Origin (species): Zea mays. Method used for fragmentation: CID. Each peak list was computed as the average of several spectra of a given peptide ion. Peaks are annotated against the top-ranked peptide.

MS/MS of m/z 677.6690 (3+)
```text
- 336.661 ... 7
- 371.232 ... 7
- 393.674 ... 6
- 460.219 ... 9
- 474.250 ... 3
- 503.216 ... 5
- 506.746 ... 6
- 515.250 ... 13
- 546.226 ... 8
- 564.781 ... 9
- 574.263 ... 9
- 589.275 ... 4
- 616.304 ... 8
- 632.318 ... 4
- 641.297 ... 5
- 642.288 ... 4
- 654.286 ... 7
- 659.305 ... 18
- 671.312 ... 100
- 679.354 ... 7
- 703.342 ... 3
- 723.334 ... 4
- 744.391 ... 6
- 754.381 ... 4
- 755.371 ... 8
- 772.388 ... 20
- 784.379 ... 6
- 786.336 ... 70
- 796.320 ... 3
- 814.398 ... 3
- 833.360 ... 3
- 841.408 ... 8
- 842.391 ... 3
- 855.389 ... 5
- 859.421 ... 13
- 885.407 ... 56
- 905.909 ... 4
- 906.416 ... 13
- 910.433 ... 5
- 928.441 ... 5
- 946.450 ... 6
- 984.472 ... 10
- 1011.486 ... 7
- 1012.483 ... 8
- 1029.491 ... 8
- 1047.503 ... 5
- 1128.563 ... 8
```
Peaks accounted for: 393.674 [y7++]; 460.219 [y4+]; 503.216 [internal TC(cam)QL]; 515.250 [internal C(cam)QLI]; 546.226 [b5+]; 574.263 [y5+]; 641.297 [b6-H2O+]; 642.288 [b6-NH3+]; 654.286 [y6-NH3+]; 659.305 [b6+]; 671.312 [y6+]; 744.391 [a7+]; 754.381 [b7-H2O+]; 755.371 [b7-NH3+]; 772.388 [b7+]; 786.336 [y7+]; 841.408 [b8-H2O+]; 842.391 [b8-NH3+]; 859.421 [b8+]; 885.407 [y8+]; 928.441 [b9-H2O+]; 946.450 [b9+]; 984.472 [y9+]; 1029.491 [b10-H2O+]; 1047.503 [b10+]; 1128.563 [b11-H2O+]
Top hit: GVTC(cam)QLISSTVVDPNNGNR
Probability correct: 0.99
Close rivals: none found
Modified residues: carbamidomethylation on C4
Monoisotopic mass: 2029.9851 Da
Explained intensity: 78%
Backbone bonds with an ion: 11 of 18
Residues the ladder does not order: G1-Q5, N16-R19